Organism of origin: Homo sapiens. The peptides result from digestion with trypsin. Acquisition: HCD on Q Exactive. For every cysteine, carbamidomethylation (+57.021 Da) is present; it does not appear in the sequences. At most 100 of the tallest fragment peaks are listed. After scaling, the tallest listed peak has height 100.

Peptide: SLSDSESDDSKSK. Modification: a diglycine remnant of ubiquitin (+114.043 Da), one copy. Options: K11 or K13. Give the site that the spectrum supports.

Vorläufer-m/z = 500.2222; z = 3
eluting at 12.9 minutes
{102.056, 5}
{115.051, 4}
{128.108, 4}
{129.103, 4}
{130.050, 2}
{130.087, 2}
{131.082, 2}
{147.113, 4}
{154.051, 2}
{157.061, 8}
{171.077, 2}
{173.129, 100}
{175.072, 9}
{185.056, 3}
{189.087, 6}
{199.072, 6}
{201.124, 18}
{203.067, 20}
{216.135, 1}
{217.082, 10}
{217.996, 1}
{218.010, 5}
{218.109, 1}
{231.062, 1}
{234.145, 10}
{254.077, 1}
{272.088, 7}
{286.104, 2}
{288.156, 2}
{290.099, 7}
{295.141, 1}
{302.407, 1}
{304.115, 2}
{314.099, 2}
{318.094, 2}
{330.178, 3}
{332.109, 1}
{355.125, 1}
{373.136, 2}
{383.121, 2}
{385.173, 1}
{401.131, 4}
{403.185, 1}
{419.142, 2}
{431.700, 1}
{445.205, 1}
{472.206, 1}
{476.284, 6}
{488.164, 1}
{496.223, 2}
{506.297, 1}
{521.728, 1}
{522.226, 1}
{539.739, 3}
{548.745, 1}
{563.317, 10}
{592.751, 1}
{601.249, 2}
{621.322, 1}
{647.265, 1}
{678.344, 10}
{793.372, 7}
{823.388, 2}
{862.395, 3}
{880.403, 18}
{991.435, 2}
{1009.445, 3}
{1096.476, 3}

The modification is on K11: SLSDSESDDSK(gg)SK. The evidence from y1 at 147.113 and y2 at 234.145 fits K11 and not K13.

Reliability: 0.99
Assigned peaks: [(173.129, "a2"), (203.067, "SD internal"), (201.124, "b2"), (880.403, "y7"), (563.317, "y4"), (678.344, "y5"), (234.145, "y2"), (217.082, "SE internal"), (175.072, "SD-CO internal"), (793.372, "y6"), (272.088, "SDS-H2O internal"), (290.099, "SDS internal"), (199.072, "SE-H2O internal"), (476.284, "y3"), (189.087, "SE-CO internal"), (102.056, "Imm-E"), (147.113, "y1"), (129.103, "y1-H2O"), (1096.476, "y9"), (185.056, "SD-H2O internal"), (1009.445, "y8"), (862.395, "y7-H2O"), (539.739, "y9-H2O++"), (330.178, "SK(gg) internal"), (130.087, "y1-NH3"), (314.099, "DSE-H2O internal"), (419.142, "SDSE internal"), (286.104, "SES-H2O internal"), (304.115, "SES internal"), (318.094, "SDD internal"), (496.223, "y8-H2O++"), (991.435, "y8-H2O"), (288.156, "b3"), (601.249, "b6-H2O"), (548.745, "y9++"), (216.135, "y2-H2O"), (472.206, "b5-H2O"), (385.173, "b4-H2O"), (403.185, "b4"), (431.700, "y7-H2O++"), (231.062, "DD internal"), (332.109, "DSE internal"), (445.205, "DSK(gg) internal")]